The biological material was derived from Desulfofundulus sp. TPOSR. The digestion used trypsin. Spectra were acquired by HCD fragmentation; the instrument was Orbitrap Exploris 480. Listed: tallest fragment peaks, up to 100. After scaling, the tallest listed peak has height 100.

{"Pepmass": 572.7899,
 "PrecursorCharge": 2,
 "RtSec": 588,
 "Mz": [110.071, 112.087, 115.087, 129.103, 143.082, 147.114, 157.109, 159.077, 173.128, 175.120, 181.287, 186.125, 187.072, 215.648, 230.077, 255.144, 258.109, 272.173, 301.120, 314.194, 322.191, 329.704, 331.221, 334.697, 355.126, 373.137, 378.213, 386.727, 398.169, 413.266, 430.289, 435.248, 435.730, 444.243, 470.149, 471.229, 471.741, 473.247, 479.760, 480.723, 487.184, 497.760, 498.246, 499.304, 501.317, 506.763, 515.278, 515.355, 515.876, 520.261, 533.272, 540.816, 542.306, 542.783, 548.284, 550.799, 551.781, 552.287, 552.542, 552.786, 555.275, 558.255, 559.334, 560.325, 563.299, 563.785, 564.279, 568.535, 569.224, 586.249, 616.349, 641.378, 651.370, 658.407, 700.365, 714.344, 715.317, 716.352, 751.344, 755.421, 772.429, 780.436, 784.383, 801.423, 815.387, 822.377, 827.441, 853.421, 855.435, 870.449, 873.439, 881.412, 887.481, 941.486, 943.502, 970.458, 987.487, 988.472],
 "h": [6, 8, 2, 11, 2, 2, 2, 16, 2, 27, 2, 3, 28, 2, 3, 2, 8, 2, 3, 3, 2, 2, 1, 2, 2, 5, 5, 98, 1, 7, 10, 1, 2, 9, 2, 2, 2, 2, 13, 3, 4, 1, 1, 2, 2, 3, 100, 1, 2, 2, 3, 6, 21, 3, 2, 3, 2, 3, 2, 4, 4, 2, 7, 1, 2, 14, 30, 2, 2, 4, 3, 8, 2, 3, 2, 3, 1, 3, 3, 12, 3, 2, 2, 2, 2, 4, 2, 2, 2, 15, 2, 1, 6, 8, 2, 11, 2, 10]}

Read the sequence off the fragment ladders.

The neutral mass is 1143.565 Da for the 2+ precursor at m/z 572.7899.

The y-ion series, read from the C-terminus, with a start of 19.018 (water plus a proton):
y1 175.120: +156.102 = R
y2 331.221: +156.101 = R
y3 430.289: +99.068 = V
y4 559.334: +129.045 = E
y5 658.407: +99.073 = V
y7 887.481: +229.074 = a gap that fits D + N (order open)
Delta (MH+ - last y): 257.09 = a gap that fits E + Q (order open)

b series read N-terminus first; origin at a proton (1.007):
b? 187.072: +186.065 = a gap that fits W, or A + D, or E + G (order open)
b? 258.109: +71.037 = A
b? 373.137: +115.028 = D
b? 487.184: +114.047 = N
b? 586.249: +99.065 = V
b? 970.458: +384.209 = residues not identified by this step
Difference between MH+ less water and the last b ion: 156.10 = R

That gives [186.065]ADNVEVRR; these steps do not settle the rest.

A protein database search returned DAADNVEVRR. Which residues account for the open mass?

DA weighs 186.064, for the gap of 186.065.
Peptide mass: 1143.563 Da (calculated).

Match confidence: firm, 99%
Fragment annotation: 175.12 [y1] | 331.22 [y2] | 430.29 [y3] | 559.33 [y4] | 658.41 [y5] | 329.70 [y5 2+] | 386.73 [y6 2+] | 887.48 [y7] | 444.24 [y7 2+] | 479.76 [y8 2+] | 515.28 [y9 2+] | 187.07 [b2] | 258.11 [b3] | 373.14 [b4] | 487.18 [b5] | 586.25 [b6] | 970.46 [b9] | 157.11 [y1-H2O] | 314.19 [y2-NH3] | 413.27 [y3-NH3] | 542.31 [y4-NH3] | 641.38 [y5-NH3] | 755.42 [y6-NH3] | 378.21 [y6-NH3 2+] | 870.45 [y7-NH3] | 435.73 [y7-NH3 2+] | 941.49 [y8-NH3] | 506.76 [y9-NH3 2+] | 355.13 [b4-H2O] | 470.15 [b5-NH3] | 569.22 [b6-NH3] | 159.08 [a2] | 558.26 [a6] | 563.79 [p-H2O 2+] | 564.28 [p-NH3 2+] | 115.09 [AA-CO internal] | 143.08 [AA internal] | 230.08 [DN internal] | 112.09 [immonium R-NH3]